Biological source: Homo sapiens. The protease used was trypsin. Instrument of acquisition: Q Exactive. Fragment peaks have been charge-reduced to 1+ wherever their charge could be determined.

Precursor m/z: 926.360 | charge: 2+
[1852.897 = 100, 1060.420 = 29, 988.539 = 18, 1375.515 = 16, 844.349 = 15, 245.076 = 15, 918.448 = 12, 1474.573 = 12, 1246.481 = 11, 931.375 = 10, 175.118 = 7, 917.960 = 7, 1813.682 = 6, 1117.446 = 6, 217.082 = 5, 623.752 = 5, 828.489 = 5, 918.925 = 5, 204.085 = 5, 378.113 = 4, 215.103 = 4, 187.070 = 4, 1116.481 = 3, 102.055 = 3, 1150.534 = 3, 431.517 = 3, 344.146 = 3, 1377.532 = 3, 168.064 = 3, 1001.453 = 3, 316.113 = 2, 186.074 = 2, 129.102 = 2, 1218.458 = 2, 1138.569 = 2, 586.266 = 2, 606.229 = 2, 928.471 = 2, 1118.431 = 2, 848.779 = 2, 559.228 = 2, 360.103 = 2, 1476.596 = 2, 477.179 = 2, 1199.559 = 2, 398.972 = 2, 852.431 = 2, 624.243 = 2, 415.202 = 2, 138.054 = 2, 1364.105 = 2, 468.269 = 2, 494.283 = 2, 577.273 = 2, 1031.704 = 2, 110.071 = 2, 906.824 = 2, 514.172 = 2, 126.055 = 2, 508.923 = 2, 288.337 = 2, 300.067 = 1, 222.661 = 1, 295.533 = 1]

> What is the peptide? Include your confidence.
  RGGGSGGGEESEGEEVDED (secure)

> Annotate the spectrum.
m/z 102.055: imm E
m/z 245.076: y(2)-H2O
m/z 316.113: int GEE
m/z 344.146: int EVD
m/z 360.103: y(3)-H2O
m/z 378.113: y(3)
m/z 415.202: b(5)
m/z 477.179: y(4)
m/z 559.228: b(13)++
m/z 586.266: b(8)
m/z 606.229: y(5)
m/z 623.752: b(14)++
m/z 844.349: b(10)
m/z 931.375: b(11)
m/z 1060.420: b(12)
m/z 1117.446: b(13)
m/z 1246.481: b(14)
m/z 1375.515: b(15)
m/z 1474.573: b(16)

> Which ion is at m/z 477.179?
It is y(4) at m/z 477.179: the last 4 residues (VDED), charge 1+.

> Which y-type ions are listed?
y3, y4 and y5.

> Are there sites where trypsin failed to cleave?
1, located after R1.